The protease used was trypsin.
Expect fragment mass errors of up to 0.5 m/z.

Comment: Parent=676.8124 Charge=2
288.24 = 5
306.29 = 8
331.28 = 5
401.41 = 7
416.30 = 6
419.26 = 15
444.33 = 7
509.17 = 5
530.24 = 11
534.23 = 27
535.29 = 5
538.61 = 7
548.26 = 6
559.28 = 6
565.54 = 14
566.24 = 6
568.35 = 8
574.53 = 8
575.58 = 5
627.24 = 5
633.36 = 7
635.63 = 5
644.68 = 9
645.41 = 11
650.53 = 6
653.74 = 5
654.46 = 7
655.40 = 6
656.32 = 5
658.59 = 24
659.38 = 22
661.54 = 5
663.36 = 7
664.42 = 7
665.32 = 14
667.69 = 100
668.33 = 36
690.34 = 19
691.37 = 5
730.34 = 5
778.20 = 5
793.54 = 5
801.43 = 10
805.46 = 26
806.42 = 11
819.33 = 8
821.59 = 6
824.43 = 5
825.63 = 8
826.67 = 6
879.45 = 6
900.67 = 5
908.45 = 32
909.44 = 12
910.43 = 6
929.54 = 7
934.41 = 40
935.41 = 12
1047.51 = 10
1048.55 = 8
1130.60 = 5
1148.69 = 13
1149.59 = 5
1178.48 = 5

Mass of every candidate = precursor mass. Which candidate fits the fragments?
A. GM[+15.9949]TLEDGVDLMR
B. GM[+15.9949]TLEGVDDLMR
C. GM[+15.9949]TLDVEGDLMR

A: GM[+15.9949]TLEDGVDLMR. Compare the matched b and y ions: 14 for A, 11 for B and 10 for C.

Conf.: almost certain
Fragment assignments: y2 or b3 (306.29), b4 or y3 (419.26), b5-H2O (530.24), y4 (534.23), y4 13C (535.29), b5 (548.26), y5 (633.36), b6-H2O (645.41), b6 (663.36), p-H2O^2 (667.69), y6 (690.34), y6 13C (691.37), b8-H2O (801.43), y7 (805.46), y7 13C (806.42), b8 (819.33), y8 (934.41), y8 13C (935.41), y9 or b10 (1047.51), y10-H2O (1130.60), y10 (1148.69), y10 13C (1149.59), b11 (1178.48)